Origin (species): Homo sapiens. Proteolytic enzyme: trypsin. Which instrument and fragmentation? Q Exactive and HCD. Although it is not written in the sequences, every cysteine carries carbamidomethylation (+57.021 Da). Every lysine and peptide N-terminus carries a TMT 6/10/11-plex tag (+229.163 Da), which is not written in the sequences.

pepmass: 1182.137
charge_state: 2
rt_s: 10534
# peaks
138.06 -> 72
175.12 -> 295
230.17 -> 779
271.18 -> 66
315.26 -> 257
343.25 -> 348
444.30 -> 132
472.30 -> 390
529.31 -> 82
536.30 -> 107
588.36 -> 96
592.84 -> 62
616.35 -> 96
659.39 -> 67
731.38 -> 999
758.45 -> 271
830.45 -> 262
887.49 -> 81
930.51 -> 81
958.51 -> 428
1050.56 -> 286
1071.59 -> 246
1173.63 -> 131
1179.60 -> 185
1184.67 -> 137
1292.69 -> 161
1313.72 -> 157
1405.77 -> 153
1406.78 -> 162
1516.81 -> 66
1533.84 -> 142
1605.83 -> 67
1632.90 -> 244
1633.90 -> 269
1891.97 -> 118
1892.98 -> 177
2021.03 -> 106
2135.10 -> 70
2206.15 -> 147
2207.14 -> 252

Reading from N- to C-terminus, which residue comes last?
R (arginine).

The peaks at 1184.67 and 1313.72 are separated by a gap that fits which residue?
The match is glutamate (E): gap 129.05, residue mass 129.04.

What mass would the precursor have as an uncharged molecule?
2362.259 Da, which is the difference m/z − 1.00728 multiplied by 2.

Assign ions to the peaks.
175.12 [y1]; 758.45 [y8]; 887.49 [y9]; 1050.56 [y10]; 1179.60 [y11]; 1292.69 [y12]; 1405.77 [y13]; 1533.84 [y14]; 1632.90 [y15]; 1891.97 [y18]; 2021.03 [y19]; 343.25 [b1]; 472.30 [b2]; 529.31 [b3]; 616.35 [b4]; 731.38 [b5]; 830.45 [b6]; 958.51 [b7]; 1071.59 [b8]; 1184.67 [b9]; 1313.72 [b10]; 1605.83 [b12]; 271.18 [y2-NH3]; 1516.81 [y14-NH3]; 315.26 [a1]; 444.30 [a2]; 588.36 [a4]; 930.51 [a7]; 1173.63 [p-NH3^2]; 230.17 [cleaved tag]; 1406.78 [y13 13C]; 1633.90 [y15 13C]; 1892.98 [y18 13C]

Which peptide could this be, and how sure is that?
LEGSDVQLLEYEASAAGLIR, probability 0.99

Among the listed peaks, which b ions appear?
b1, b2, b3, b4, b5, b6, b7, b8, b9, b10 and b12.

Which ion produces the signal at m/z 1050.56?
m/z 1050.56 corresponds to y10, i.e. the last 10 residues (YEASAAGLIR), charge 1+.

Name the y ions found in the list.
y1, y8, y9, y10, y11, y12, y13, y14, y15, y18 and y19.